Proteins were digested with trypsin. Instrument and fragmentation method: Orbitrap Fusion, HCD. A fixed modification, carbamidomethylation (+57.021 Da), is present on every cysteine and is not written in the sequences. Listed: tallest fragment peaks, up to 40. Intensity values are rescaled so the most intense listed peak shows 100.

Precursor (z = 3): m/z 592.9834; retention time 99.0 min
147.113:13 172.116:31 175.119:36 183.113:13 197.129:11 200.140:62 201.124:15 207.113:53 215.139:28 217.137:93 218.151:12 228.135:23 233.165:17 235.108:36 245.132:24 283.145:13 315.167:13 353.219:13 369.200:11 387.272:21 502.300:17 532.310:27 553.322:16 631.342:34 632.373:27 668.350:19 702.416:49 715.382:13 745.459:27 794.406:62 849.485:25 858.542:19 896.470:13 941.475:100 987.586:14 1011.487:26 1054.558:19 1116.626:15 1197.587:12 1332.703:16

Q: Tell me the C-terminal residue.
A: Arginine [R].

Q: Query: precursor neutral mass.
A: Applying (m/z − 1.00728) × 3 yields 1775.928 Da.

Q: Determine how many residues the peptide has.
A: Residues: 15.

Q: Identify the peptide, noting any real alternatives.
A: AYLPSEEELLSEIKR
Reliability: 0.99
Next best: none in contention

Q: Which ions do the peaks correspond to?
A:
y1: 175.119
y5: 632.373
y6: 745.459
y7: 858.542
y8: 987.586
y9: 1116.626
y11: 1332.703
y12++: 715.382
b2: 235.108
y3-NH3++: 200.140
a2: 207.113
Apparently also in the isolation window: MLFYEDLVR, charge 2, m/z 593.30; its peaks: b2 245.132, y3 387.272, y4 502.300, y5 631.342, y6 794.406, y7 941.475, b8 1011.487, y8 1054.558